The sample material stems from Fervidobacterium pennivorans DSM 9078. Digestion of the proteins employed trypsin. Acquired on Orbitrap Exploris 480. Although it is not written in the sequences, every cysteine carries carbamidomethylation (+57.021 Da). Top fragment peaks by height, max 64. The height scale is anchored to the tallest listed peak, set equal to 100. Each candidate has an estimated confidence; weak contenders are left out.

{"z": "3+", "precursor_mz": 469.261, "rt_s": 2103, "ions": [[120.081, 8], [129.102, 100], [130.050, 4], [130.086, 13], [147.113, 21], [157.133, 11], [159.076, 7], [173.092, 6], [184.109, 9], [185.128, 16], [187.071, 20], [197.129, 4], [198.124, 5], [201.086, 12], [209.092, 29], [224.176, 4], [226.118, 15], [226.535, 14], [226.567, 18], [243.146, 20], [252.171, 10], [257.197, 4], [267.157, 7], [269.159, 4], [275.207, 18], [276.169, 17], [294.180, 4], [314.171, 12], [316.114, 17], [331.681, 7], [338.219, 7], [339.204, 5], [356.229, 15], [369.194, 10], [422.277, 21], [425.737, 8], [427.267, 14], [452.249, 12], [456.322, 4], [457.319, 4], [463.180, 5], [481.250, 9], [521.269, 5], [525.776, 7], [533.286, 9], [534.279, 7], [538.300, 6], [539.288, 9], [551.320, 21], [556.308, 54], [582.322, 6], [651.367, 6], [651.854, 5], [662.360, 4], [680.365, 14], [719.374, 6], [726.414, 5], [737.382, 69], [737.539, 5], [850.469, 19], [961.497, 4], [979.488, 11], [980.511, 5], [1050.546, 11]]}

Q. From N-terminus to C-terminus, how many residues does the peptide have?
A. 12 residues in total.

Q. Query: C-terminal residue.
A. Lysine, i.e. K.

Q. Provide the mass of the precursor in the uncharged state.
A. 1404.761 Da, i.e. (m/z − 1.00728) × 3.

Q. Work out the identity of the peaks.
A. y1-H2O = 129.102 | y6 = 737.382 | b5 = 556.308 | y1 = 147.113 | y4 = 551.320 | y3 = 422.277 | int(GE) = 187.071 | b2 = 243.146 | y7 = 850.469 | y2 = 275.207 | int(GEE) = 316.114 | int(FK) = 276.169 | int(IA) = 185.128 | b2-NH3 = 226.118 | b3 = 356.229 | b4 = 427.267 | y5 = 680.365 | y1-NH3 = 130.086 | int(IAE) = 314.171 | int(AE) = 201.086 | int(IA-CO) = 157.133 | y9 = 1050.546 | y6^2 = 369.194 | b5-NH3 = 539.288 | y8-H2O^2 = 481.250 | imm F = 120.081 | y7^2 = 425.737 | y5-H2O^2 = 331.681 | int(GE-CO) = 159.076 | y9^2 = 525.776 | y4-H2O^2 = 267.157 | b3-H2O = 338.219 | b5-H2O = 538.300 | int(AE-CO) = 173.092 | y10^2 = 582.322 | y6-H2O = 719.374 | b7 = 726.414 | b3-NH3 = 339.204 | int(GEEF) = 463.180 | y8-H2O = 961.497 | y2-H2O = 257.197

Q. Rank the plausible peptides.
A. {"NKIAELGEEFKK": "99%"}

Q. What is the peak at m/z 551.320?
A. m/z 551.320 is y4: the last 4 residues (EFKK), charge 1+.